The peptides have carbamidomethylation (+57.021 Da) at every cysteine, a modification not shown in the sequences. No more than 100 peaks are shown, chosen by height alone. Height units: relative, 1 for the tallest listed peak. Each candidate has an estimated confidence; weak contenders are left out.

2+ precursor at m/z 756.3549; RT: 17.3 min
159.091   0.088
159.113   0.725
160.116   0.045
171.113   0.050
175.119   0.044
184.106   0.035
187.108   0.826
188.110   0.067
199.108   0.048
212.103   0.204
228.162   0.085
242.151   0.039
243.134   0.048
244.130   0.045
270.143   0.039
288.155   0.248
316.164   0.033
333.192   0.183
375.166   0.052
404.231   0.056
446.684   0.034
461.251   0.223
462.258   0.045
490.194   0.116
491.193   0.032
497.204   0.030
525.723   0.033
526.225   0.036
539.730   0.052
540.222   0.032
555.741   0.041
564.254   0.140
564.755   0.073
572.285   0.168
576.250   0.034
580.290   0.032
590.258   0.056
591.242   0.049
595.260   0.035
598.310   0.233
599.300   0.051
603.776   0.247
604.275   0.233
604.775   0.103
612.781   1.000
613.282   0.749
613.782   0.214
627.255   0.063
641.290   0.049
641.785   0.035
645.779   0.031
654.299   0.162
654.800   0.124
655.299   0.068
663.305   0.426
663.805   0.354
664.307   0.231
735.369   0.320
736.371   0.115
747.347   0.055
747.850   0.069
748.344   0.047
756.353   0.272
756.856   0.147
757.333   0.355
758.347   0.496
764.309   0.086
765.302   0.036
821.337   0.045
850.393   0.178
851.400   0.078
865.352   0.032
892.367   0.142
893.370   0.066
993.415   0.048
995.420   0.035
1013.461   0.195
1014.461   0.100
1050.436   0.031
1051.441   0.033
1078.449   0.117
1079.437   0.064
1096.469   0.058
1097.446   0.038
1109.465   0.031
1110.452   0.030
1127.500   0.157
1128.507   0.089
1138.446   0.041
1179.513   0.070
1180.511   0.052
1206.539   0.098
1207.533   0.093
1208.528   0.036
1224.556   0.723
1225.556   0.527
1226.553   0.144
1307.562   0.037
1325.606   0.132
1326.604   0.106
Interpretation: SVTPNYDHHGAWK
Certainty: 99%
Other possibilities: none found
Mods: none
Elemental formula: C68H94N20O20
Theoretical neutral mass: 1510.6953 Da
Precursor mass error: -0.1 ppm
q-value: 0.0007
Precursor neutral mass: 1510.695 Da
Assignments:
159.091 → imm W
159.113 → a2
160.116 → a2 M+1
171.113 → internal TP-CO
184.106 → internal PN-CO
187.108 → b2
188.110 → b2 M+1
199.108 → internal TP
212.103 → internal PN
270.143 → b3-H2O
288.155 → b3
316.164 → y2-NH3
333.192 → y2
375.166 → internal PNY
404.231 → y3
461.251 → y4
462.258 → y4 M+1
490.194 → internal PNYD
491.193 → internal PNYD M+1
555.741 → y9-NH3++
564.254 → y9++
564.755 → y9++ M+1
590.258 → b11++
598.310 → y5
603.776 → y10-H2O++
604.275 → y10-H2O++ M+1
604.775 → y10-H2O++ M+2
612.781 → y10++
613.282 → y10++ M+1
613.782 → y10++ M+2
627.255 → internal PNYDH
654.299 → y11-H2O++
654.800 → y11-H2O++ M+1
655.299 → y11-H2O++ M+2
663.305 → y11++
663.805 → y11++ M+1
664.307 → y11++ M+2
735.369 → y6
736.371 → y6 M+1
747.347 → prec-H2O++
747.850 → prec-H2O++ M+1
756.353 → prec++
756.856 → prec++ M+1
764.309 → internal PNYDHH
850.393 → y7
851.400 → y7 M+1
1013.461 → y8
1014.461 → y8 M+1
1127.500 → y9
1128.507 → y9 M+1
1179.513 → b11
1180.511 → b11 M+1
1206.539 → y10-H2O
1207.533 → y10-H2O M+1
1208.528 → y10-H2O M+2
1224.556 → y10
1225.556 → y10 M+1
1226.553 → y10 M+2
1325.606 → y11
1326.604 → y11 M+1

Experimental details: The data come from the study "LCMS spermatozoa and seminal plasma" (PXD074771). Source organism: Equus caballus. Recorded for this sample: material: spermatozoa (semen pellet). The digesting enzyme was trypsin. MS2 spectra: HCD, acquired on Q Exactive HF.